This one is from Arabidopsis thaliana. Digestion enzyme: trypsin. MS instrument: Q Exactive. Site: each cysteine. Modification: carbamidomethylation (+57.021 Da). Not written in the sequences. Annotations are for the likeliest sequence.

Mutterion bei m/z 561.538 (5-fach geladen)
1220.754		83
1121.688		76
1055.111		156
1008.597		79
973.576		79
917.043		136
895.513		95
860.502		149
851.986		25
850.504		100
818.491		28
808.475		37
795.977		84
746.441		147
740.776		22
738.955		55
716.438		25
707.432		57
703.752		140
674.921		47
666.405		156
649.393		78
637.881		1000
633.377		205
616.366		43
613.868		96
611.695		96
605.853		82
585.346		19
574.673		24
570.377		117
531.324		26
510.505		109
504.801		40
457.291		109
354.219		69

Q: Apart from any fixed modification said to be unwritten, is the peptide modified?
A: No modifications to list.

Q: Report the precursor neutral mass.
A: Take the m/z, subtract 1.00728, multiply what remains by 5, and you get 2802.654 Da.

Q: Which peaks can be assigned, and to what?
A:
m/z 1055.111: y19++
m/z 666.405: y12-NH3++
m/z 860.502: y16++
m/z 746.441: y20+++
m/z 703.752: y19+++
m/z 917.043: y17++
m/z 570.377: y5+
m/z 510.505: y23^5
m/z 457.291: y4+
m/z 611.695: y17+++
m/z 895.513: y8+
m/z 795.977: y15++
m/z 1220.754: y11+
m/z 973.576: y18++
m/z 1008.597: y9+
m/z 649.393: y18+++
m/z 1121.688: y10+
m/z 354.219: y6++
m/z 707.432: y6+
m/z 738.955: y14++
m/z 674.921: y12++
m/z 504.801: y9++
m/z 808.475: y7+
m/z 851.986: y16-NH3++
m/z 716.438: int(PTIKYL)

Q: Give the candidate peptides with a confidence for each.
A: AAIPTIKYLIENGAKVILSTHLGRPK (prob. 99%)